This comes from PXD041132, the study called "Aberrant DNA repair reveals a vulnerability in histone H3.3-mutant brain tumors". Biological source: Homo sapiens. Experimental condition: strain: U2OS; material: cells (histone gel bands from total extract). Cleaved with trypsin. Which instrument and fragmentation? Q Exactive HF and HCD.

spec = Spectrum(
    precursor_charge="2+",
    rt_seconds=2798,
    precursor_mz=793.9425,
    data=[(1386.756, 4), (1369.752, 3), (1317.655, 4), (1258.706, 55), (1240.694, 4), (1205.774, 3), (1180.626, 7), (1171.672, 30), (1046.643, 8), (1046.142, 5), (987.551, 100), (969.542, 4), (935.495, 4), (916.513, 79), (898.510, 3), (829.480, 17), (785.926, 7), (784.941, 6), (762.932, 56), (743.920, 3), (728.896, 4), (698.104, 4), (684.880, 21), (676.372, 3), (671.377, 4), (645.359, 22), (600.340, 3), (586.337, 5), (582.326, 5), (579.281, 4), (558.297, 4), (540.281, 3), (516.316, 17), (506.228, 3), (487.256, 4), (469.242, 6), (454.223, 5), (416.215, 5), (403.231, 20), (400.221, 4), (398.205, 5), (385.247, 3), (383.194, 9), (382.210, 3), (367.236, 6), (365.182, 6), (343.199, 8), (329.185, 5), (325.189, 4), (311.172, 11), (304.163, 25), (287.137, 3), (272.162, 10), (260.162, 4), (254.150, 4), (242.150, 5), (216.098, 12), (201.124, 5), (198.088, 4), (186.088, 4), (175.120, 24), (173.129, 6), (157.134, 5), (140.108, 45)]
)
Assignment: LSQSK(prop)ASK(prop)ELVER (0.90)
Modifications: propionylation on K5 and propionylation on K8; Formula: C68H119N19O24; Monoisotopic mass: 1585.8675 Da; Precursor error: +1.8 ppm; Explained intensity: 71%; Bond coverage: 11 of 12; Protein's organism: Homo sapiens; Stretches of unproven order: L1-S2
Identified fragments: y1 = 175.12, y2 = 304.16, y3 = 403.23, y4 = 516.32, y5 = 645.36, y6 = 829.48, y7 = 916.51, y8 = 987.55, y9 = 1171.67, y9^2 = 586.34, y10 = 1258.71, y11 = 1386.76, b2 = 201.12, b3 = 329.19, b4 = 416.22, b5 = 600.34, b6 = 671.38, y2-NH3 = 287.14, y7-H2O = 898.51, y8-H2O = 969.54, y10-H2O = 1240.69, y11-H2O^2 = 684.88, y12-NH3^2 = 728.90, b3-H2O = 311.17, b4-H2O = 398.21, b5-H2O = 582.33, a2 = 173.13, precursor-H2O^2 = 784.94, int. SQ-H2O = 198.09, int. SQ = 216.10, int. SK(prop)-H2O = 254.15, int. SK(prop) = 272.16, int. SK(prop)A-H2O = 325.19, int. SK(prop)A = 343.20, int. QSK(prop)-H2O = 382.21, int. QSK(prop) = 400.22, int. SQSK(prop) = 487.26